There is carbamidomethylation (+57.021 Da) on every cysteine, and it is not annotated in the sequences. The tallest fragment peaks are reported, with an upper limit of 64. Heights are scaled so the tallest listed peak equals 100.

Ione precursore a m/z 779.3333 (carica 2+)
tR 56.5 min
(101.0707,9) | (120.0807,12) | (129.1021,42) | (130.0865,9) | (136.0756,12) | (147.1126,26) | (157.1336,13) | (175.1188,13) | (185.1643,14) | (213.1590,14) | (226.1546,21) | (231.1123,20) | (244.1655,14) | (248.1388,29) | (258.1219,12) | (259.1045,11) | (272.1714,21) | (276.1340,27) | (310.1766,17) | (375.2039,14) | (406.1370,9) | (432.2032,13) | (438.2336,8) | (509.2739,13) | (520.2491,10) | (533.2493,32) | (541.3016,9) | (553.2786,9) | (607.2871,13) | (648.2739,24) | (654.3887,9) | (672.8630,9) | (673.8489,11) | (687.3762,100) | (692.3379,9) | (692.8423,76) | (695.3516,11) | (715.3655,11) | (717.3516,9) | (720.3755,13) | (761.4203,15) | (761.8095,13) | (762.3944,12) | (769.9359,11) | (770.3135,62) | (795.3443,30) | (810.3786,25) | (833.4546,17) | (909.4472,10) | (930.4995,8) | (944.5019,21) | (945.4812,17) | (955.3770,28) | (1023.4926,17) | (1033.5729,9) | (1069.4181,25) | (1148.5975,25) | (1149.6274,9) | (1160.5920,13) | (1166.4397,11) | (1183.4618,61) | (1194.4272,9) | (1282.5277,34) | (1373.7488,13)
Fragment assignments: 101.07 -> a1 | 120.08 -> imm F | 175.12 -> y1 | 248.14 -> a2 | 258.12 -> b2-H2O | 259.10 -> b2-NH3 | 272.17 -> y2 | 276.13 -> b2 | 375.20 -> b3 | 432.20 -> y3 | 533.25 -> y4 | 648.27 -> y5 | 795.34 -> y6 | 955.38 -> y7 | 1069.42 -> y8 | 1166.44 -> y9-NH3 | 1183.46 -> y9 | 1282.53 -> y10
Sequence: QFVNNCFDTCPR
Est. probability: 99%
Mods: only the fixed ones; Chemical formula: C65H96N20O21S2; Monoisotopic mass: 1556.6500 Da; Precursor error: +1.3 ppm; Intensity explained: 33%; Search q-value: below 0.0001; Observed mass: 1556.652 Da
Likely also present: ALPKDTVILTAGCAK [z=2] - 147.11 -> y1 | 607.29 -> y6 | 720.38 -> y7 | 833.45 -> y8 | 1033.57 -> y10 | 1148.60 -> y11 | 1373.75 -> y13

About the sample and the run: Proteins were cut into peptides with trypsin. The measurements used Orbitrap Exploris 480 as the mass spectrometer and HCD for fragmentation.